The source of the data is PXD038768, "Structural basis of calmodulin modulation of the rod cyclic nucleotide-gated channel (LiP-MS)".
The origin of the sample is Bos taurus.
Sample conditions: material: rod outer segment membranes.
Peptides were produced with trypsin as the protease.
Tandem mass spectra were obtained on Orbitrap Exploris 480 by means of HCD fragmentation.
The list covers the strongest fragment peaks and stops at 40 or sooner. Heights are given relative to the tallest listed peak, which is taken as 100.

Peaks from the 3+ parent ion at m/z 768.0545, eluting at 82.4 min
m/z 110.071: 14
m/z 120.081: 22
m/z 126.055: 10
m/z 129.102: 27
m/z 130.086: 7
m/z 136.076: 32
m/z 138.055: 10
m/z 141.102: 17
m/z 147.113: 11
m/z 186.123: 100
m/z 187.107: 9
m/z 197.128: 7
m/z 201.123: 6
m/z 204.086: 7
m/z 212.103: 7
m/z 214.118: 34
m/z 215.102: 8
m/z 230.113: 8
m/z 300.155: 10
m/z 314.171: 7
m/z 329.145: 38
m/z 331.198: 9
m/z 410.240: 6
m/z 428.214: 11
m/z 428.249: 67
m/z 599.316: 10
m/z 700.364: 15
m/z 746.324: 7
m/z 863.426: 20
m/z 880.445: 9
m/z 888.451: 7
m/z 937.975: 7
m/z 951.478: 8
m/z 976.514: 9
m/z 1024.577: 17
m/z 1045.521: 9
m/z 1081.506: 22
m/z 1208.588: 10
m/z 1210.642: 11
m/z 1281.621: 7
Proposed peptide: [Carbamidomethyl]-GVDVVVGGHSNTFLYTGNPPSK
Confidence: likely
Fragment annotation: a2 186.12 | y4 428.25 | b3 329.15 | b2 214.12 | Y immonium 136.08 | y1-18 129.10 | F immonium 120.08 | y8 863.43 | y7 700.36 | H immonium 110.07 | b4 428.21 | y1 147.11 | y6 599.32 | y9 976.51 | internal-VD-28 187.11 | y3 331.20 | internal-VD 215.10 | internal-NP 212.10 | y3-17 314.17 | y1-17 130.09 | y18(2+) 937.98 | y4-18 410.24